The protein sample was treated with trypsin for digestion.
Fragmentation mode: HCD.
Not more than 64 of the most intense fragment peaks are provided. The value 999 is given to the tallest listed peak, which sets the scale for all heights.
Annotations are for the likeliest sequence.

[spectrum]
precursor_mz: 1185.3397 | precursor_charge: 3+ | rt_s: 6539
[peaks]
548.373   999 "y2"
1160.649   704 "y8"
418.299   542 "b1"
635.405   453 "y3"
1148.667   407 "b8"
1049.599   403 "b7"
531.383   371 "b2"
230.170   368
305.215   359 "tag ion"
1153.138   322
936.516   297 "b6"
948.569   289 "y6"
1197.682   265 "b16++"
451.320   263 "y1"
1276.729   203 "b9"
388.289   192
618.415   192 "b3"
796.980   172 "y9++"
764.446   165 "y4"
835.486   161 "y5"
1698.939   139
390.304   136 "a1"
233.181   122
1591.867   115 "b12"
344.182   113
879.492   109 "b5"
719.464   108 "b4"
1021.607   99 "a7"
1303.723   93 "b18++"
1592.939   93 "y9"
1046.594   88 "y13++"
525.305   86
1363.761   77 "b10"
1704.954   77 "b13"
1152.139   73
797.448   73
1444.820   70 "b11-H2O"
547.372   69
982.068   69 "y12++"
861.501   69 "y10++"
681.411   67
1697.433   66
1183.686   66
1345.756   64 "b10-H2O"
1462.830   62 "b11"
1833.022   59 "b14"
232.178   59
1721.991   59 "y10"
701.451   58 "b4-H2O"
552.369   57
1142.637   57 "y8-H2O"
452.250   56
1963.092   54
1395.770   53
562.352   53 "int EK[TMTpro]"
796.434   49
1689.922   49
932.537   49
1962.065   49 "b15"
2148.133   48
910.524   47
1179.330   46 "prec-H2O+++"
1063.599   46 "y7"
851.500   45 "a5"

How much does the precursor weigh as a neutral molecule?
It is 3552.997 Da, since (m/z − 1.00728) × 3 gives that value.

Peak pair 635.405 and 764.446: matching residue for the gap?
Here the gap is 129.041, a match for glutamate (E) with its residue mass of 129.043.

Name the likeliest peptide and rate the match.
[TMTpro]-LLSTC[Carbamidomethyl]GLVQSVELQEK[TMTpro]PDLAESPK[TMTpro], 99%

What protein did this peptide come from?
Ribosomal RNA-processing protein 7 homolog A (RRP7A, Q9Y3A4, Homo sapiens), residues 78 to 101.